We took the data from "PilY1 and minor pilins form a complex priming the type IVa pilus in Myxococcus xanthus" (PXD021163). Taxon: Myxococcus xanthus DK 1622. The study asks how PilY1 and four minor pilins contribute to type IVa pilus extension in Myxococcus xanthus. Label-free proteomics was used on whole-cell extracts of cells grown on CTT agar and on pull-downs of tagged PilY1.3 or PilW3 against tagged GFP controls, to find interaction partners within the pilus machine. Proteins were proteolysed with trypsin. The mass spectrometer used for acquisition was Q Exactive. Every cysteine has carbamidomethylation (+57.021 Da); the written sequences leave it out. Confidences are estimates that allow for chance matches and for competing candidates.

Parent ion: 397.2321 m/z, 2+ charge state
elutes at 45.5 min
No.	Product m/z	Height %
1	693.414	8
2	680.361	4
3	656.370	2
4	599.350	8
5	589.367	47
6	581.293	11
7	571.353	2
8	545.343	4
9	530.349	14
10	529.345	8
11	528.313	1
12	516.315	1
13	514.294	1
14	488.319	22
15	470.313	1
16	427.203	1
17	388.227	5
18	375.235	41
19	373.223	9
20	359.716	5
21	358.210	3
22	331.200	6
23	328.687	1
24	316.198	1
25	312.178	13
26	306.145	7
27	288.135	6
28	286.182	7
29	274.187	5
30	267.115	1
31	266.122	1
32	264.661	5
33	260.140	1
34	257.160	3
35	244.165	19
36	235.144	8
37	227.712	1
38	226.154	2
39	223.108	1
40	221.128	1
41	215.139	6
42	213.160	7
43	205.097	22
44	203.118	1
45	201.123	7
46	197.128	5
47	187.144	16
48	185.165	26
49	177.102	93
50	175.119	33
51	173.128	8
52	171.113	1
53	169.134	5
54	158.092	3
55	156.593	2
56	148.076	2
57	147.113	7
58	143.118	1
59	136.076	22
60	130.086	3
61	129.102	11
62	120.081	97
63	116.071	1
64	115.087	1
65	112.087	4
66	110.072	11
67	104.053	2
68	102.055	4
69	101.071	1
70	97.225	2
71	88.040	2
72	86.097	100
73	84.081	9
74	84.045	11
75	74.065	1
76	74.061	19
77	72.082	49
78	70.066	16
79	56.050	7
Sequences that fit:
* GFTLTVR (almost certain)
Modifications: none
Formula: C36H60N10O10
Calculated mass: 792.4494 Da
Precursor error: +0.3 ppm
Matched intensity: 68%
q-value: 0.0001
Species: Myxococcus xanthus
Precursor neutral mass: 792.450 Da
Residues the ladder does not order: G1-F2
Peak identities: 72.08: Imm-V; 74.06: Imm-T; 86.10: Imm-L/I; 112.09: Imm-R-NH3; 120.08: Imm-F; 158.09: y1-NH3; 173.13: int. TV-CO; 175.12: y1; 177.10: a2; 187.14: int. TL-CO; 197.13: int. TL-H2O; 201.12: int. TV; 205.10: b2; 215.14: int. TL; 257.16: y2-NH3; 274.19: y2; 286.18: y5-H2O 2+; 288.14: b3-H2O; 306.15: b3; 358.21: y3-NH3; 359.72: y6-H2O 2+; 375.24: y3; 388.23: parent-H2O 2+; 470.31: y4-H2O; 488.32: y4; 571.35: y5-H2O; 589.37: y5